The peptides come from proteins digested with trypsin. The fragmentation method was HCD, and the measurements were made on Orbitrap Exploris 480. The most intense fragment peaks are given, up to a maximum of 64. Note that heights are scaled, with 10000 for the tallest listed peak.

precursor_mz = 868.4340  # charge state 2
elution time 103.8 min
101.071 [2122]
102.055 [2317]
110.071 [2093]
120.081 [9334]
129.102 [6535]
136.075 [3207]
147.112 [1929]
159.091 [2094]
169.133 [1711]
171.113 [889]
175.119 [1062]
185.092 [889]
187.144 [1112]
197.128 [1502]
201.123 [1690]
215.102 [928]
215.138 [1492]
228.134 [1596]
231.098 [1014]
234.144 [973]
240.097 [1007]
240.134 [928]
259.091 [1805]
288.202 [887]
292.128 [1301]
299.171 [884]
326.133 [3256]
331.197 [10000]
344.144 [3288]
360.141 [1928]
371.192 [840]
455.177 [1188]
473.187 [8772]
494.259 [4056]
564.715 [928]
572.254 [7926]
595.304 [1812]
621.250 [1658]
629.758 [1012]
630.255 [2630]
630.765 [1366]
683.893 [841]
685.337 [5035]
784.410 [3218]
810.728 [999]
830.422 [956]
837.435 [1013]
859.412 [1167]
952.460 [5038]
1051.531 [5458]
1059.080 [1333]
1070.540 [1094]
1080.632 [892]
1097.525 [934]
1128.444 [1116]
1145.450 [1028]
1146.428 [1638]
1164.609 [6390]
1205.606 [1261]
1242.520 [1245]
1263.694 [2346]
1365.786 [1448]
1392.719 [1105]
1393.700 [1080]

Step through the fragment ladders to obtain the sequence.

Converting the precursor at m/z 868.4340 (2+) to neutral mass gives 1734.853 Da.

y ions: C-terminus first, starting mass water plus a proton (19.018):
y1 147.112: +128.094 = K
y2 234.144: +87.032 = S
y3 331.197: +97.053 = P
y4 494.259: +163.062 = Y
y5 595.304: +101.045 = T
y7 837.435: +242.131 = a gap (could be E + L/I, or K + N, in either order)
y8 952.460: +115.025 = D
y9 1051.531: +99.071 = V
y10 1164.609: +113.078 = L/I
y11 1263.694: +99.085 = V
y12 1392.719: +129.025 = E
The whole peptide (MH+) lies 343.14 above the last y ion, matching a gap (residues unknown)

b ladder as read from the N-terminus, with a proton (1.007) as the base:
b2 215.102: +214.095 = a gap (could be D + V, in either order)
b3 344.144: +129.042 = E
b4 473.187: +129.043 = E
b5 572.254: +99.067 = V
b6 685.337: +113.083 = L/I
b7 784.410: +99.073 = V

Combined: {214.095}EEVLVD{242.131}TYPSK. These steps give only the mass of each gap. Any L could be I.

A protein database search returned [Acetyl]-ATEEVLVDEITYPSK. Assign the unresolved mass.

The gap of 214.095 is [Acetyl]-AT, calculated 214.095.
The gap of 242.131 is EI, calculated 242.127.
Peptide mass: 1734.856 Da (calculated).

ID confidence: 0.99
What each peak is: E immonium 102.055, y1-18 129.102, Y immonium 136.075, y1 147.112, int PS 185.092, int IT-28 187.144, int IT-18 197.128, b2 215.102, int IT 215.138, int TE 231.098, y2 234.144, int EE 259.091, b3-18 326.133, y3 331.197, b3 344.144, int TEE 360.141, b4-18 455.177, b4 473.187, y4 494.259, b5 572.254, y5 595.304, b6 685.337, b7 784.410, y7 837.435, y8 952.460, y9 1051.531, y10 1164.609, y11 1263.694, y12 1392.719